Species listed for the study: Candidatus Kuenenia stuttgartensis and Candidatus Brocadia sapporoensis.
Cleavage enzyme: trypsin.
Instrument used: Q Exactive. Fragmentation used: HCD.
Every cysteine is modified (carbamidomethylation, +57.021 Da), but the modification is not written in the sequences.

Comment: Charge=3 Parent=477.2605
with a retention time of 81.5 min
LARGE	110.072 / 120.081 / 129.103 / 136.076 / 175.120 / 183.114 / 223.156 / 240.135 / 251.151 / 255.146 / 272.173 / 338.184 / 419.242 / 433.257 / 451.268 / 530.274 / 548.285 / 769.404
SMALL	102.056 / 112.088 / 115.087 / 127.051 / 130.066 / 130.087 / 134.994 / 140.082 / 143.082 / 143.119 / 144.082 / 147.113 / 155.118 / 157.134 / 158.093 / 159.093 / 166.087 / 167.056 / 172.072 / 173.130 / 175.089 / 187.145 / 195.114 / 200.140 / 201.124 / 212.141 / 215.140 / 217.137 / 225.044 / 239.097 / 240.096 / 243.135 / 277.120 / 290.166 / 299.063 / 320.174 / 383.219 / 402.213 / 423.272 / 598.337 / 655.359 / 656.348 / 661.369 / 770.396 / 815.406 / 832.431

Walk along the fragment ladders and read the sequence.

From precursor m/z 477.2605 and charge 3+, the neutral mass comes to 1428.760 Da.

Take water plus a proton (19.018) as the start and read the y series from the C-terminus:
y1 175.120: +156.102 = R
y2 272.173: +97.053 = P
y3 419.242: +147.069 = F
y4 548.285: +129.043 = E
y5 661.369: +113.084 = L/I
y7 832.431: +171.062 = a gap that may be G + N (this step gives no order)
End of the y ladder to MH+: 597.34 = a gap, not read here

Stepping through the b ions from the N-terminus, beginning from a proton (1.007):
b2 251.151: +250.144 = a gap that may be H + L/I (this step gives no order)
b3 338.184: +87.033 = S
b4 451.268: +113.084 = L/I
b5 598.337: +147.069 = F
b6 655.359: +57.022 = G
b7 769.404: +114.045 = N

The steps fix {250.144}SLFGNLEFPR, where a mass stands for residues that they leave open. I and L are not distinguished.

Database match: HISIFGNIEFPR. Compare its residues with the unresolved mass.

250.144 Da is HI, whose residues add up to 250.143.
Peptide mass: 1428.751 Da (calculated).

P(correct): 0.99
Fragment assignments: 102.06 [E immonium]; 110.07 [H immonium]; 112.09 [R-17 immonium]; 120.08 [F immonium]; 158.09 [y1-17]; 172.07 [int(GN)]; 173.13 [int(IS-28)]; 175.12 [y1]; 183.11 [int(IS-18)]; 201.12 [int(IS)]; 215.14 [int(IE-28)]; 223.16 [a2]; 243.14 [int(IE)]; 251.15 [b2]; 255.15 [y2-17]; 272.17 [y2]; 277.12 [int(EF)]; 320.17 [b3-18]; 338.18 [b3]; 402.21 [y3-17]; 419.24 [y3]; 423.27 [a4]; 433.26 [b4-18]; 451.27 [b4]; 530.27 [y4-18]; 548.29 [y4]; 598.34 [b5]; 655.36 [b6]; 661.37 [y5]; 769.40 [b7]; 815.41 [y7-17]; 832.43 [y7]